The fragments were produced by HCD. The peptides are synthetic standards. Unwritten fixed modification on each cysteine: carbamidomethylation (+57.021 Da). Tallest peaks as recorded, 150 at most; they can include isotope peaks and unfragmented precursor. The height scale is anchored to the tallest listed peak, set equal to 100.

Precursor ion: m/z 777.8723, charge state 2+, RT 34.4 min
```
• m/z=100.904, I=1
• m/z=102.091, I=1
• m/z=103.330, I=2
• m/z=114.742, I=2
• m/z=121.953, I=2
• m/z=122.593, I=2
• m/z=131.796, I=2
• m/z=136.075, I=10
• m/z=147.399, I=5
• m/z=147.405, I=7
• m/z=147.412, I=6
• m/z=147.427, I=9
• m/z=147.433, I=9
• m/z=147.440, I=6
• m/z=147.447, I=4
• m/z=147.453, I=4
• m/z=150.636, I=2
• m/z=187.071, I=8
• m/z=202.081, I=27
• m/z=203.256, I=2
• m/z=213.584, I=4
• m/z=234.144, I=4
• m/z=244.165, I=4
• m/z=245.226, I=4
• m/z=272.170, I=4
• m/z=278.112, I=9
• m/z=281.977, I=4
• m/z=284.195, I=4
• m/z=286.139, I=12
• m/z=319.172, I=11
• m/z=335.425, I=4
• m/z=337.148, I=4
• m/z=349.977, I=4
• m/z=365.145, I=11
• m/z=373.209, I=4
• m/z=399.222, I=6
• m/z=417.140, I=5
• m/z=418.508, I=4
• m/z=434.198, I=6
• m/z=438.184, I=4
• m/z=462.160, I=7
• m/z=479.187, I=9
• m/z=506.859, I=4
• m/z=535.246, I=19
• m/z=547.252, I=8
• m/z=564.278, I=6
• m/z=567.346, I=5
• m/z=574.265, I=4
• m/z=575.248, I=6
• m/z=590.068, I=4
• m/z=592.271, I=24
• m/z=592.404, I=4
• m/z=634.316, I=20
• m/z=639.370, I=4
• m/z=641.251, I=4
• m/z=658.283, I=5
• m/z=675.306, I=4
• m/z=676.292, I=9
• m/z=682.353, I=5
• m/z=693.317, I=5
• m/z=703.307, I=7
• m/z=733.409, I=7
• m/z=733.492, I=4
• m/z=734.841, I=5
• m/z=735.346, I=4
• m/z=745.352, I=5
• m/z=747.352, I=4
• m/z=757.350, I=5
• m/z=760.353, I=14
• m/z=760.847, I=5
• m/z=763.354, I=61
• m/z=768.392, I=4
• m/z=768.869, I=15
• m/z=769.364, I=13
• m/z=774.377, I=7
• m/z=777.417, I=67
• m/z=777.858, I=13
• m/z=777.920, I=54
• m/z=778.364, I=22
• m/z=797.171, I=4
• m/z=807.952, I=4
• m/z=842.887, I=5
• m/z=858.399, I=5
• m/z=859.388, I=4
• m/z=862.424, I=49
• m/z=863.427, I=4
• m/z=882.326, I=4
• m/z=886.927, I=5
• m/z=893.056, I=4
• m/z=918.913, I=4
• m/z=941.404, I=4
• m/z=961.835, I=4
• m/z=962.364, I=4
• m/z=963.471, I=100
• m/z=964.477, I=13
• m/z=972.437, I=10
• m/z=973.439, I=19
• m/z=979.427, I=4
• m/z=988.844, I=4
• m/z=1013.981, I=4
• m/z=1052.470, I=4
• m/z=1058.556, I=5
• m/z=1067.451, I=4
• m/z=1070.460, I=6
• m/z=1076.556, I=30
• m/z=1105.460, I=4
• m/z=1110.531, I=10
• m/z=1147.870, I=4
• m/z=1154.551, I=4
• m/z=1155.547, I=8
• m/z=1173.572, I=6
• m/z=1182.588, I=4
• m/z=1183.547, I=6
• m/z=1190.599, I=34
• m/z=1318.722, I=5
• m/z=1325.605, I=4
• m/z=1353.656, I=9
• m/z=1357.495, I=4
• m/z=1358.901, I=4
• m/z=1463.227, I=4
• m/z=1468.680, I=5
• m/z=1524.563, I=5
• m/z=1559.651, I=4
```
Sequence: SNYNLTVEVTDGSR (0.99)
Molecular formula: C64H103N19O26 | Monoisotopic mass: 1553.7322 Da | Observed mass: 1553.730 Da
Peaks accounted for: imm. Y (136.075) | b2 (202.081) | int(NY) (278.112) | y3 (319.172) | a3 (337.148) | b3 (365.145) | y4 (434.198) | b4-17 (462.160) | b4 (479.187) | y5 (535.246) | a5 (564.278) | b5-18 (574.265) | b5-17 (575.248) | b5 (592.271) | y6 (634.316) | b6-18 (675.306) | b6-17 (676.292) | b6 (693.317) | y7-18 (745.352) | y7 (763.354) | p-18(2+) (768.869) | p-18(2+) 13C (769.364) | b7-18 (774.377) | y8 (862.424) | y8 13C (863.427) | y9 (963.471) | y9 13C (964.477) | y10 (1076.556) | y11-17 (1173.572) | y11 (1190.599) | y12 (1353.656)